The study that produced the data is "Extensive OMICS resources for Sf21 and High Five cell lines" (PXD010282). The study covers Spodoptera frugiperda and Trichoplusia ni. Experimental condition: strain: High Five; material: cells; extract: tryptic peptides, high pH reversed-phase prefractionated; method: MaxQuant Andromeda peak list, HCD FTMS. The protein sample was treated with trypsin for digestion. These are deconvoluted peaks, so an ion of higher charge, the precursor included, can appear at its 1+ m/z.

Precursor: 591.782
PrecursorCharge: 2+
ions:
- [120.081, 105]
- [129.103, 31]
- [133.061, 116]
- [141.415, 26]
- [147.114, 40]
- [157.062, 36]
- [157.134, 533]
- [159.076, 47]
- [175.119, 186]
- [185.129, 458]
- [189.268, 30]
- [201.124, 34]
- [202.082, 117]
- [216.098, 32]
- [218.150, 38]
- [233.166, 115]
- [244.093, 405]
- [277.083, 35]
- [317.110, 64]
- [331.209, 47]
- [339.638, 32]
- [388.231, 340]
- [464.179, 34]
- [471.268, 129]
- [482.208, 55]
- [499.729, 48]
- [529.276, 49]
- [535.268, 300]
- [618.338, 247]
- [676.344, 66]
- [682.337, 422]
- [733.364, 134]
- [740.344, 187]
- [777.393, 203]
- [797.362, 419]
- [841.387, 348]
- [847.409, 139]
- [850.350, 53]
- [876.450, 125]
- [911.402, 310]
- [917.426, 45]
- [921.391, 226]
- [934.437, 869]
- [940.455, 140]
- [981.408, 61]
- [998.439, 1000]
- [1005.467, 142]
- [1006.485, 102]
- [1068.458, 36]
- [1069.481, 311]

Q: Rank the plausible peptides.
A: LASNDFM[Oxidation]GGVR, firm, 99%

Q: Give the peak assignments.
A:
175.119,y1
331.209,y3
388.231,y4
535.268,y5
682.337,y6
797.362,y7
911.402,y8
998.439,y9
499.729,y9 2+
1069.481,y10
185.129,b2
471.268,y5-CH4SO
618.338,y6-CH4SO
733.364,y7-CH4SO
847.409,y8-CH4SO
934.437,y9-CH4SO
981.408,y9-NH3
157.134,a2
159.076,internal AS
202.082,internal SN
317.110,internal SND
464.179,internal SNDF
120.081,immonium F